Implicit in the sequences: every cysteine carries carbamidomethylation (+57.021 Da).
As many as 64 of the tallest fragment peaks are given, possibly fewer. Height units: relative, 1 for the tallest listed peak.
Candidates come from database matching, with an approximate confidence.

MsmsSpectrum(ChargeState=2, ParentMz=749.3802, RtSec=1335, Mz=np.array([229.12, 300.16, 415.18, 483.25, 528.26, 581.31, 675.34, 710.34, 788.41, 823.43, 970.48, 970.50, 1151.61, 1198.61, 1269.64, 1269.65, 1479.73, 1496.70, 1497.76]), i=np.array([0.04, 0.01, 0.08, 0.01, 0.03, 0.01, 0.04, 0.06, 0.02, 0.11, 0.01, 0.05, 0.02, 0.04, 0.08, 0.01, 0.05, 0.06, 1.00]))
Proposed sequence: DLADLFLEDYKR
Match confidence: secure
Molecular formula: C68H104N16O22 | Calculated monoisotopic mass: 1496.7511 Da | Mass error: -3.5 ppm | Intensity explained: 87% | Backbone bonds with an ion: 7 of 11 | Species: Akkermansia muciniphila | Precursor neutral mass: 1496.746 Da | Order not fixed by the main ion series: D1-L2, D9-R12
Assigned peaks: b2+ at 229.12; b3+ at 300.16; b4+ at 415.18; b5+ at 528.26; y4+ at 581.31; b6+ at 675.34; y5+ at 710.34; b7+ at 788.41; y6+ at 823.43; y7+ at 970.50; y9+ at 1198.61; y10+ at 1269.65; p+ at 1497.76

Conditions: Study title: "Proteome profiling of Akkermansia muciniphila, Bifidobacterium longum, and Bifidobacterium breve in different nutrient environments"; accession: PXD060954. Taxon: Akkermansia muciniphila ATCC BAA-835. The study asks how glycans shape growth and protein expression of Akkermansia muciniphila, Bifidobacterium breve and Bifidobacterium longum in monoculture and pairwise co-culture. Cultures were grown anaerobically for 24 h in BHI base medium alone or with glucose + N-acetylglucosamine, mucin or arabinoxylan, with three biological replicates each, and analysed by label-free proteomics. Conditions of this sample: strain: ATCC BAA-835; treatment: monoculture; medium: BHI base medium; material: cell pellet; time: 24 h. Proteolytic enzyme: trypsin. Instrument = timsTOF Pro.